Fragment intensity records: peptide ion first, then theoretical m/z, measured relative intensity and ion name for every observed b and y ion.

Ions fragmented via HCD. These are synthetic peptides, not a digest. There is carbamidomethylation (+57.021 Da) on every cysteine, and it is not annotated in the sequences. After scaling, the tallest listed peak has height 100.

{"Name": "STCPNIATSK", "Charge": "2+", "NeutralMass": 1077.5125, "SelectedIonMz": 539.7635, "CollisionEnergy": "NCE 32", "masses": [147.113, 189.087, 234.145, 317.182, 335.193, 349.118, 365.708, 406.230, 445.724, 496.247, 519.314, 633.357, 673.297, 730.409, 744.334, 890.440, 932.414, 991.488], "heights": [3, 13, 6, 1, 10, 3, 8, 17, 34, 1, 7, 9, 1, 100, 1, 26, 1, 1], "ion": ["y1", "b2", "y2", "y6++", "y3", "b3", "y7++", "y4", "y8++", "y9++", "y5", "y6", "b6", "y7", "b7", "y8", "b9", "y9"]}

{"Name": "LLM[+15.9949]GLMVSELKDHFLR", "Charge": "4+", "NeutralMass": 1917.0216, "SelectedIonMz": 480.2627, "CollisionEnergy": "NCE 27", "masses": [175.119, 227.175, 288.203, 374.211, 382.208, 408.230, 415.231, 431.232, 435.271, 458.911, 464.772, 495.260, 515.613, 529.293, 544.316, 564.625, 572.330, 572.809, 602.320, 622.343, 675.357, 687.357, 687.864, 742.386, 744.406, 772.916, 774.425, 815.452, 846.434, 928.536, 1144.611], "heights": [3, 17, 3, 4, 10, 5, 5, 11, 3, 4, 20, 1, 9, 10, 16, 37, 8, 100, 18, 45, 16, 7, 31, 1, 4, 17, 2, 3, 2, 2, 1], "ion": ["y1", "b2", "y2", "b3", "y9+++", "y6++", "y10+++", "b4", "y3", "y11+++", "y7++", "b13+++", "y13+++", "y8++", "b5", "y14+++", "y4", "y9++", "y15+++", "y10++", "b6", "y5", "y11++", "b13++", "y12++", "y13++", "b7", "y6", "y14++", "y7", "y9"]}

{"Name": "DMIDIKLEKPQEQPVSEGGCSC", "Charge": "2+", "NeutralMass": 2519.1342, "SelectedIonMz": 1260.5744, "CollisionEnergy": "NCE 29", "masses": [179.048, 247.075, 266.081, 360.159, 426.111, 475.186, 540.154, 588.270, 669.197, 716.365, 756.229, 829.449, 952.350, 958.491, 966.943, 991.001, 1023.485, 1080.408, 1080.999, 1086.586, 1137.541, 1171.554, 1203.061, 1311.698, 1434.562, 1440.740, 1562.657, 1568.799, 1691.700, 1764.920, 1804.784, 1932.879, 1980.995], "heights": [6, 19, 14, 14, 11, 59, 31, 21, 14, 5, 49, 30, 100, 49, 14, 8, 48, 13, 10, 28, 6, 7, 13, 8, 51, 15, 21, 56, 13, 22, 8, 6, 8], "ion": ["y1", "b2", "y2", "b3", "y3", "b4", "y5", "b5", "y6", "b6", "y7", "b7", "y9", "b8", "y17++", "b17++", "y18++", "y10", "y19++", "b9", "y20++", "b21++", "y21++", "b11", "y13", "b12", "y14", "b13", "y15", "b15", "y16", "y17", "b17"]}

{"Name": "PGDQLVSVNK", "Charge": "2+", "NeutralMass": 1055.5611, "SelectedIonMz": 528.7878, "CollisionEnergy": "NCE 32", "masses": [147.113, 155.081, 261.156, 270.108, 360.224, 398.167, 447.256, 511.251, 546.325, 610.320, 659.409, 697.352, 787.467, 796.420, 902.494, 910.463, 959.516], "heights": [42, 34, 89, 72, 22, 65, 100, 66, 61, 45, 37, 21, 18, 6, 31, 5, 84], "ion": ["y1", "b2", "y2", "b3", "y3", "b4", "y4", "b5", "y5", "b6", "y6", "b7", "y7", "b8", "y8", "b9", "y9"]}

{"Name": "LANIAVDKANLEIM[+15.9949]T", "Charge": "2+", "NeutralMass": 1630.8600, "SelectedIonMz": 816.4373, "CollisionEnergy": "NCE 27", "masses": [185.128, 267.101, 299.171, 380.185, 412.255, 483.293, 505.785, 509.228, 562.327, 582.361, 622.312, 626.848, 683.390, 697.388, 736.355, 756.908, 825.483, 896.520, 935.487, 1010.563, 1050.514, 1123.647, 1149.582, 1220.619, 1252.690, 1333.703, 1365.774, 1447.746], "heights": [17, 98, 100, 39, 28, 26, 3, 6, 6, 15, 4, 20, 8, 7, 3, 4, 4, 12, 6, 18, 27, 20, 28, 46, 45, 6, 29, 3], "ion": ["b2", "y2", "b3", "y3", "b4", "b5", "b10++", "y4", "b11++", "b6", "y5", "b12++", "b13++", "b7", "y6", "b14++", "b8", "b9", "y8", "b10", "y9", "b11", "y10", "y11", "b12", "y12", "b13", "y13"]}

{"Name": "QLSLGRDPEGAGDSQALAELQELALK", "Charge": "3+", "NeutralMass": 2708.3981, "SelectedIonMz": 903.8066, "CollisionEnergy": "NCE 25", "masses": [147.113, 242.150, 260.197, 329.182, 331.234, 407.755, 442.266, 444.318, 472.277, 498.759, 499.287, 507.795, 562.788, 564.337, 573.361, 591.299, 599.856, 648.813, 655.389, 663.885, 692.329, 701.419, 707.401, 756.358, 770.416, 791.876, 814.503, 828.944, 848.418, 857.455, 867.468, 883.937, 943.546, 948.458, 970.502, 996.511, 1005.000, 1014.583, 1053.532, 1069.030, 1106.066, 1124.569, 1127.667, 1133.551, 1134.577, 1181.591, 1190.093, 1191.119, 1198.704, 1225.612, 1234.635, 1282.154, 1291.177, 1296.618, 1326.763, 1383.650, 1413.795, 1511.708, 1528.822, 1582.746, 1585.843, 1695.830], "heights": [21, 44, 28, 14, 44, 1, 2, 21, 1, 1, 2, 3, 6, 7, 22, 3, 3, 13, 10, 4, 19, 33, 2, 37, 17, 84, 38, 1, 27, 3, 1, 14, 55, 9, 7, 14, 4, 100, 4, 2, 1, 11, 55, 4, 11, 5, 2, 7, 38, 4, 24, 1, 2, 8, 6, 5, 6, 2, 1, 3, 2, 1], "ion": ["y1", "b2", "y2", "b3", "y3", "y7++", "b4", "y4", "y8++", "b9++", "b5", "y9++", "b11++", "y10++", "y5", "b12++", "y11++", "b13++", "b6", "y12++", "b14++", "y6", "y13++", "b15++", "b7", "b16++", "y7", "y16++", "b17++", "y17++", "b8", "b18++", "y8", "b19++", "y19++", "b9", "b20++", "y9", "b10", "b21++", "y21++", "b11", "y10", "b22++", "y22++", "b12", "b23++", "y23++", "y11", "b24++", "y24++", "b25++", "y25++", "b13", "y12", "b14", "y13", "b15", "y14", "b16", "y15", "b17"]}

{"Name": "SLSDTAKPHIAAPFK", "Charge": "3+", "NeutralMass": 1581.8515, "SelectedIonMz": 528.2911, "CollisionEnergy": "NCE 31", "masses": [147.113, 201.123, 288.155, 294.181, 323.700, 391.234, 392.229, 403.182, 440.756, 462.271, 469.241, 504.230, 504.803, 525.783, 533.308, 540.322, 561.301, 575.267, 590.846, 596.820, 645.346, 646.392, 648.359, 691.875, 703.362, 718.880, 748.417, 783.451, 880.504, 937.474, 1008.599, 1079.636, 1180.684, 1192.632], "heights": [9, 36, 4, 4, 1, 27, 5, 1, 8, 10, 2, 1, 7, 1, 12, 6, 1, 1, 20, 3, 1, 6, 17, 100, 1, 1, 1, 3, 37, 1, 3, 1, 1, 1], "ion": ["y1", "b2", "b3", "y2", "y6++", "y3", "y7++", "b4", "y8++", "y4", "b9++", "b5", "y9++", "b10++", "y5", "y10++", "b11++", "b6", "y11++", "b12++", "b13++", "y6", "y12++", "y13++", "b7", "b14++", "y14++", "y7", "y8", "b9", "y9", "y10", "y11", "b12"]}

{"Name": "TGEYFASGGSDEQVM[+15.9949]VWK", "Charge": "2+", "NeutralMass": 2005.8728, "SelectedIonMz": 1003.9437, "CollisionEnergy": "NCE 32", "masses": [147.113, 159.076, 288.119, 333.192, 432.261, 451.182, 579.296, 598.251, 669.288, 678.364, 756.320, 806.423, 813.341, 935.466, 1050.492, 1137.525, 1194.546, 1251.567, 1338.599, 1409.637, 1556.705], "heights": [13, 30, 100, 35, 17, 32, 41, 9, 9, 17, 5, 8, 4, 13, 9, 9, 15, 40, 59, 37, 16], "ion": ["y1", "b2", "b3", "y2", "y3", "b4", "y4", "b5", "b6", "y5", "b7", "y6", "b8", "y7", "y8", "y9", "y10", "y11", "y12", "y13", "y14"]}